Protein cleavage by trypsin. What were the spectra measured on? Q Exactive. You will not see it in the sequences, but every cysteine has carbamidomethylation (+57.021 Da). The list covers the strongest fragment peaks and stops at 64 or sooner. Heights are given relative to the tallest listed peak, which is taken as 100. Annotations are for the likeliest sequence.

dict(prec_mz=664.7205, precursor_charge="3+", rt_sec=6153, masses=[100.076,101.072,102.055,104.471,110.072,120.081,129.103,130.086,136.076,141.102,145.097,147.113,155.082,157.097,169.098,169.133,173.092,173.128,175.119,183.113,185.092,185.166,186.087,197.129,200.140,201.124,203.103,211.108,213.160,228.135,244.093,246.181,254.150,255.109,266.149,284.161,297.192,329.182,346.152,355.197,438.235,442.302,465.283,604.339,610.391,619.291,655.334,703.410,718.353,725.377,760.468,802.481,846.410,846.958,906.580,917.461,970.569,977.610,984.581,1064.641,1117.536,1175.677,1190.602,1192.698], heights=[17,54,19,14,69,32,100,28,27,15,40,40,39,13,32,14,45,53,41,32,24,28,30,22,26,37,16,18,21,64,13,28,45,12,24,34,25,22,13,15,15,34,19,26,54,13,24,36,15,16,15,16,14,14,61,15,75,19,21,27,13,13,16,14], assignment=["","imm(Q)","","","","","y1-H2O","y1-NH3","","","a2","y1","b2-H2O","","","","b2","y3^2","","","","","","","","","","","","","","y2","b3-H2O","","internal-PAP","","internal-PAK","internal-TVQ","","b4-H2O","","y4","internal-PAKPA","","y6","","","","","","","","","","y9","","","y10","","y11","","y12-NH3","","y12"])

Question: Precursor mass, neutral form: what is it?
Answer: In daltons, 1991.140, from (m/z − 1.00728) × 3.

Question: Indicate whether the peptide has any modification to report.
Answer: No, none.

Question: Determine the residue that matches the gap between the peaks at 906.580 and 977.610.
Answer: A difference of 71.030 is observed; it matches alanine (A), residue mass 71.037.

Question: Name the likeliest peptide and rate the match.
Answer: ATVTTVQVQSAPAKPAPVVK
P(correct): 99%
Probably co-isolated: ANSSPAVVTAVTGR/2 at m/z 665.36, with 175.119 (y1); 186.087 (b2); 604.339 (y6); 703.410 (y7); 802.481 (y8); 970.569 (y10)